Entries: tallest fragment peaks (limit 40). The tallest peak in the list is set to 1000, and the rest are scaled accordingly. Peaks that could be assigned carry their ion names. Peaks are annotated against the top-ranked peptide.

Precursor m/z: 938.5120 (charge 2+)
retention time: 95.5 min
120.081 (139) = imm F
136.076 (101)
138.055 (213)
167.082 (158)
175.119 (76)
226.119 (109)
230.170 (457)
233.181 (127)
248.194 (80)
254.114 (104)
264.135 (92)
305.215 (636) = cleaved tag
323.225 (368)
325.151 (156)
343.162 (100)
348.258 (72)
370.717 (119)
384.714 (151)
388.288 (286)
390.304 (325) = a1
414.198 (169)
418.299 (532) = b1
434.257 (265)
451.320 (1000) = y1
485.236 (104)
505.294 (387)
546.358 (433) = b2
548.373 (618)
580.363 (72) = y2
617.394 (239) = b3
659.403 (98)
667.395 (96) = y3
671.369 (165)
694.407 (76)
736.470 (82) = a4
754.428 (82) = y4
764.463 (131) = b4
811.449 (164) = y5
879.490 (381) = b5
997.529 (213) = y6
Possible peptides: {"[+304.2071]-LQAFDWGSSEK[+304.2071]": "99%"}
PTMs: a TMTpro tag on the N-terminus and a TMTpro tag on K11
Cleavages seen: 10 of 10
Taxon: Mus musculus

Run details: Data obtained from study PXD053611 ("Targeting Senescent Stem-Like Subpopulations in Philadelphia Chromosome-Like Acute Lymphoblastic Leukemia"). Species: Mus musculus. The study looks for mechanisms of therapeutic escape in CRLF2-rearranged Ph-like acute lymphoblastic leukemia patient-derived xenografts treated in vivo with the JAK inhibitor ruxolitinib. Leukemia cells harvested at five treatment timepoints from two xenograft models were combined in one TMT16 phosphoproteomics pool. The pool was fractionated, and each run is one fraction. Sample conditions: run type: fraction series; material: leukemia cells from xenograft; health: CRLF2-rearranged Ph-like B-cell acute lymphoblastic leukemia; treatment: ruxolitinib in vivo; extract: TiO2 phosphopeptide enrichment; mixed channels: ruxolitinib 0, 3, 7, 28, 56 days in two xenograft models; fraction: 20. Digestion of the proteins employed trypsin. Precursors were fragmented using HCD; instrument: Q Exactive HF.